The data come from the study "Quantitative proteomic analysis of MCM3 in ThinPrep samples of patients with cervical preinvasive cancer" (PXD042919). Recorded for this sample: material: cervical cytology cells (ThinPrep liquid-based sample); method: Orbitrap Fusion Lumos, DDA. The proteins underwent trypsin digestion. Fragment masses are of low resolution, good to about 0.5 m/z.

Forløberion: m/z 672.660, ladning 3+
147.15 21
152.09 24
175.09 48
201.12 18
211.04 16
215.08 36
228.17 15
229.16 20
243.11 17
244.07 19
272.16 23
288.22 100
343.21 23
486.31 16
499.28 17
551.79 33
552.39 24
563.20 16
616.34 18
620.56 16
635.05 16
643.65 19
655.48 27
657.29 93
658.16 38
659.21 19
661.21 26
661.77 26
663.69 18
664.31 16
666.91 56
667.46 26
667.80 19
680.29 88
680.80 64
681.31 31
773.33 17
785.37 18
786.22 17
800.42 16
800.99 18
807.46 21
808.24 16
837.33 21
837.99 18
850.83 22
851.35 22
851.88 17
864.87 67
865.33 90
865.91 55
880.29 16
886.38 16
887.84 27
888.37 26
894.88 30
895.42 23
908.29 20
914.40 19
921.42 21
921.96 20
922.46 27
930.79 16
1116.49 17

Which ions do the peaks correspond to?
288.22 (y2); 657.29 (b6); 865.33 (b15++); 680.29 (y11++); 666.91 (precursor-H2O+++); 175.09 (y1); 658.16 (b6 isotope); 551.79 (y9++); 894.88 (y15++); 343.21 (b3); 921.42 (b16++); 837.33 (y14++); 914.40 (b8); 785.37 (b7); 773.33 (y13++); 800.42 (b14++); 211.04 (b2-NH3); 228.17 (b2)

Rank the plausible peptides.
ARDQADQECGRLQQELR
How sure: high

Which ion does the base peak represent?
It is y2 at m/z 288.22: the last 2 residues (LR), charge 1+.

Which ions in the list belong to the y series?
y1, y2, y9, y11, y13, y14 and y15.

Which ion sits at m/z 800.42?
The peak at m/z 800.42 is b14++: the first 14 residues (ARDQADQECGRLQQ), charge 2+.

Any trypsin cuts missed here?
2, C-terminal to R2 and R11.